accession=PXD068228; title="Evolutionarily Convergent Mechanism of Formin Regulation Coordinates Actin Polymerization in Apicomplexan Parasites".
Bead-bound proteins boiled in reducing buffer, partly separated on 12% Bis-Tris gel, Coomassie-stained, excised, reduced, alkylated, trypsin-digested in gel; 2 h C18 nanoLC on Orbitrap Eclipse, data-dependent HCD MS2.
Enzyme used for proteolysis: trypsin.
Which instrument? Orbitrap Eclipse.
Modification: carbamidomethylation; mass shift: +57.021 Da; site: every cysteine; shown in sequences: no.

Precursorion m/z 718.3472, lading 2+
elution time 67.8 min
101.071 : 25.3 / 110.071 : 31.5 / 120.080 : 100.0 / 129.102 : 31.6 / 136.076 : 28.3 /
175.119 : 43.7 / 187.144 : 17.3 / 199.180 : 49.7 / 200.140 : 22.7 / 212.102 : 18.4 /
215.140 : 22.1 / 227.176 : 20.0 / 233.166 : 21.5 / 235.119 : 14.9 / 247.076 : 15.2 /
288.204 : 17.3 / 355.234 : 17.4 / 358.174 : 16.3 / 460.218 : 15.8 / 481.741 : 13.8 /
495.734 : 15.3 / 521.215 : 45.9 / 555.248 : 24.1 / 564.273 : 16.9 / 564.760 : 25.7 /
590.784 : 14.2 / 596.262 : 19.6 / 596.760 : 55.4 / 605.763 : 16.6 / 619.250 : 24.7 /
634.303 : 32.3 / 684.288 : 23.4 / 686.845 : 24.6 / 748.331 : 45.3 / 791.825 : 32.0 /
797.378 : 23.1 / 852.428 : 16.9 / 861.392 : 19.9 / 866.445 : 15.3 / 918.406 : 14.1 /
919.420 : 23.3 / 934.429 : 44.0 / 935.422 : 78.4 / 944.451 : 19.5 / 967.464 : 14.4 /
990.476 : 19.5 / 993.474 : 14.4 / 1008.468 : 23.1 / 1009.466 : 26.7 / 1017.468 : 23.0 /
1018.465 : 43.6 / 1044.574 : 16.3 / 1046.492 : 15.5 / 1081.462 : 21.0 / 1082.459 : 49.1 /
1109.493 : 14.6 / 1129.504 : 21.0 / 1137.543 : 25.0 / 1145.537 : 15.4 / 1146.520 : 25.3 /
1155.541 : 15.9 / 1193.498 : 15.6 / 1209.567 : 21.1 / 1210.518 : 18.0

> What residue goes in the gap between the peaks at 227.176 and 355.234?
The match is glutamine (Q): gap 128.058, residue mass 128.059.

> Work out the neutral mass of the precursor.
First m/z − 1.00728, then × 2: 1434.680 Da.

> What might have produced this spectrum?
1) LLQM(ox)WNLCADR: 99%

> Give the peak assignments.
* 101.071 = Q immonium
* 175.119 = y1
* 199.180 = a2
* 227.176 = b2
* 355.234 = b3
* 521.215 = y4
* 596.262 = y9-H2O^2
* 634.303 = y5
* 748.331 = y6
* 934.429 = y7
* 1081.462 = y8
* 1129.504 = b9-NH3